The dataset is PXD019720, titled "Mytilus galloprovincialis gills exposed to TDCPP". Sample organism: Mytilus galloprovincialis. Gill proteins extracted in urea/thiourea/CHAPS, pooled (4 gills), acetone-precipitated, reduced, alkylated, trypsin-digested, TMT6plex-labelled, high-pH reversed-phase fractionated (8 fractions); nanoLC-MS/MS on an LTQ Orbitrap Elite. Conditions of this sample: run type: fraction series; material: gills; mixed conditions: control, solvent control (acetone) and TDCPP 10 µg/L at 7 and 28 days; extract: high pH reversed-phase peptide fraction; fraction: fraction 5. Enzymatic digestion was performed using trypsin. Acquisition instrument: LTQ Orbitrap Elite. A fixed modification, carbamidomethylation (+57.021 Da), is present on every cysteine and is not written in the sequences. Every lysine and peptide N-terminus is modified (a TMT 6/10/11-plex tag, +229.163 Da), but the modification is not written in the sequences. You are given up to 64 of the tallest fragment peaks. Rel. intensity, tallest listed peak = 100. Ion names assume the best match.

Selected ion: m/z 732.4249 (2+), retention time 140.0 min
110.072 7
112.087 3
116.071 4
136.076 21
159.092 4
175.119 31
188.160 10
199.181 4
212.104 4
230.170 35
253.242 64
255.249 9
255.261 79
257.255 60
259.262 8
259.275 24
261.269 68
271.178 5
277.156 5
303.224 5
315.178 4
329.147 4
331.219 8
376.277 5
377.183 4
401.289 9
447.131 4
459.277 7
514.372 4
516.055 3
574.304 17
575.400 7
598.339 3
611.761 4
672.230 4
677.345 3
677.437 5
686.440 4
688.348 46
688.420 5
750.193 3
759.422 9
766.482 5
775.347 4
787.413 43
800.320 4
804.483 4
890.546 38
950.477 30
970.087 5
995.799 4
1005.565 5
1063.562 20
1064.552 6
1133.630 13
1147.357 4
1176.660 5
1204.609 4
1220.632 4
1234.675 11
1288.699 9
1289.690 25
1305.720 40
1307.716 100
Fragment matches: y1 (175.119), y3 (401.289), y4 (514.372), y5 (677.437), y7 (890.546), y8 (1005.565), y9 (1133.630), b1 (331.219), b2 (459.277), b3 (574.304), b4 (688.348), b5 (787.413), b6 (950.477), b7 (1063.562), b8 (1176.660), y2-NH3 (271.178), a1 (303.224), a5 (759.422), int(DNV) (329.147), int(NVY) (377.183), imm R-NH3 (112.087), imm Y (136.076), whole tag (230.170)
Interpretation: TQDNVYLLLR (prob. 99%)
Modified residues: only the fixed ones | Formula: C63[13C]4H111N16[15N]O19 | Monoisotopic mass: 1462.8347 Da | Error: +0.4 ppm | Explained intensity: 37% | Protein match: Cystatin domain-containing protein (MGAL_10B004860, A0A8B6CU16) | Location: 72-81 | Taxon: Mytilus galloprovincialis | Measured neutral mass: 1462.835 Da | Order taken from the database: none